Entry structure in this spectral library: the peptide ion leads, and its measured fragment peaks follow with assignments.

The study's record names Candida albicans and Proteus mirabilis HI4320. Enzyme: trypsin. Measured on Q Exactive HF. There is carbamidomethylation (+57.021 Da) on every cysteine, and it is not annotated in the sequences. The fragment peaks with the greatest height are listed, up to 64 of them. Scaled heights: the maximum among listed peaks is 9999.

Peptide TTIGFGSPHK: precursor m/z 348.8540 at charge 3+
120.081 ... 9999 <imm. F>
129.102 ... 4426 <y1-H2O>
130.086 ... 7802 <y1-NH3>
136.076 ... 2440
139.087 ... 299
141.102 ... 357
143.118 ... 835
147.113 ... 3525 <y1>
155.117 ... 553
156.077 ... 782
157.097 ... 1017
166.061 ... 964
169.097 ... 345
169.134 ... 447
173.129 ... 703
175.107 ... 1659 <a2>
175.120 ... 867
177.102 ... 2213 <int. GF-CO>
183.112 ... 411
185.092 ... 779 <b2-H2O>
187.107 ... 311
187.144 ... 3762 <int. TI-CO>
200.139 ... 507
201.123 ... 1050
203.103 ... 786 <b2>
204.134 ... 1712
205.097 ... 523 <int. GF>
207.124 ... 774 <int. PH-CO>
212.102 ... 553
215.139 ... 333 <int. TI>
219.150 ... 493
224.105 ... 287
226.155 ... 428
235.119 ... 3401 <int. PH>
239.149 ... 403
246.180 ... 690
247.144 ... 467
248.158 ... 559
253.130 ... 663
256.176 ... 729
266.161 ... 971 <y2-H2O>
267.116 ... 473
283.175 ... 325
284.171 ... 1344 <y2>
288.203 ... 1215
294.153 ... 399
312.179 ... 485
319.111 ... 409
363.213 ... 518 <y3-H2O>
367.197 ... 906
379.171 ... 512 <int. GSPH>
381.224 ... 2303 <y3>
391.197 ... 303
393.250 ... 431
471.289 ... 508
486.260 ... 286
493.323 ... 317
507.268 ... 594 <y5-H2O>
525.274 ... 1333 <y5>
594.372 ... 294
596.306 ... 528
672.343 ... 321 <y6>
711.356 ... 283 <y7-H2O>
729.369 ... 1299 <y7>
ID confidence: 0.99

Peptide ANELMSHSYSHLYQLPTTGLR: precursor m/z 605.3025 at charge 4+
120.081 ... 8324
129.102 ... 3413
130.087 ... 1041
136.076 ... 9398 <imm. Y>
141.066 ... 2191
141.102 ... 605
147.113 ... 1357
158.093 ... 1224 <a2>
169.061 ... 1931 <b2-NH3>
169.097 ... 1262
169.133 ... 850
171.113 ... 1134 <int. GL>
175.119 ... 3266 <y1>
180.102 ... 1560
181.098 ... 626 <int. PT-H2O>
183.149 ... 1786 <int. LP-CO>
185.165 ... 1094
186.087 ... 2311 <b2>
187.144 ... 625
197.104 ... 767 <int. SH-CO>
197.129 ... 1095
199.109 ... 582 <int. PT>
203.102 ... 995 <int. TT>
211.144 ... 892 <int. LP>
215.139 ... 1239 <int. EL-CO>
225.098 ... 1034 <int. SH>
243.134 ... 594 <int. EL>
244.095 ... 1075 <int. NE>
249.160 ... 1550
260.196 ... 1072
261.127 ... 1371
283.144 ... 2956
285.157 ... 685
290.081 ... 1360
292.129 ... 997 <int. YQ>
298.103 ... 953 <b3-NH3>
315.130 ... 1395 <b3>
322.690 ... 870 <y6^2>
345.225 ... 1130 <y3>
357.178 ... 804 <int. NEL>
365.182 ... 604
383.192 ... 1755
437.150 ... 1165
446.273 ... 3093 <y4>
541.290 ... 648
547.321 ... 3205 <y5>
562.219 ... 867
611.306 ... 669
626.364 ... 2448 <y6-H2O>
627.356 ... 1446
629.280 ... 722
644.373 ... 9999 <y6>
649.342 ... 799
675.306 ... 1870
722.376 ... 1070
757.453 ... 1328 <y7>
843.394 ... 682
868.509 ... 717
870.431 ... 570
885.521 ... 1117 <y8>
989.516 ... 1640
1048.571 ... 1075 <y9>
1058.575 ... 710
1075.599 ... 998
ID confidence: 0.99

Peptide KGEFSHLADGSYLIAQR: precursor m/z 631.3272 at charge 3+
120.081 ... 3947 <imm. F>
129.102 ... 7294
130.065 ... 1153
136.076 ... 7738 <imm. Y>
156.077 ... 8412
158.092 ... 797 <y1-NH3>
159.059 ... 901
159.092 ... 1914
171.112 ... 850
175.119 ... 5737 <y1>
183.150 ... 1357
185.165 ... 854
186.125 ... 858 <b2>
187.088 ... 1036
197.102 ... 1036 <int. SH-CO>
200.104 ... 1218 <int. AQ>
202.082 ... 1047
211.145 ... 818
225.099 ... 1545 <int. SH>
235.119 ... 7079
240.133 ... 994
244.092 ... 842 <int. ADG>
249.160 ... 984
253.129 ... 9999
286.152 ... 1878 <y2-NH3>
290.133 ... 4616
303.179 ... 1147 <y2>
316.129 ... 1058
318.125 ... 2090
338.183 ... 850 <int. SHL>
345.965 ... 767
357.183 ... 1327 <y3-NH3>
374.213 ... 4946 <y3>
447.172 ... 997
460.292 ... 962
470.271 ... 1136 <y4-NH3>
487.300 ... 5688 <y4>
488.297 ... 773
489.275 ... 1152
530.233 ... 1005
531.247 ... 1122 <b5-H2O>
549.266 ... 2080 <b5>
558.231 ... 1670
600.378 ... 4777 <y5>
601.391 ... 1593
606.300 ... 890
614.315 ... 1182
645.368 ... 4253
658.330 ... 960 <a6>
669.311 ... 901 <b6-NH3>
671.313 ... 1216
686.324 ... 4807 <b6>
727.398 ... 1047
744.436 ... 1279
763.450 ... 2168 <y6>
815.474 ... 2842
850.471 ... 1500 <y7>
897.503 ... 1355
907.508 ... 3903 <y8>
908.500 ... 2077
944.515 ... 2895
1022.526 ... 2634 <y9>
1023.511 ... 1860
1093.554 ... 3152 <y10>
ID confidence: 0.99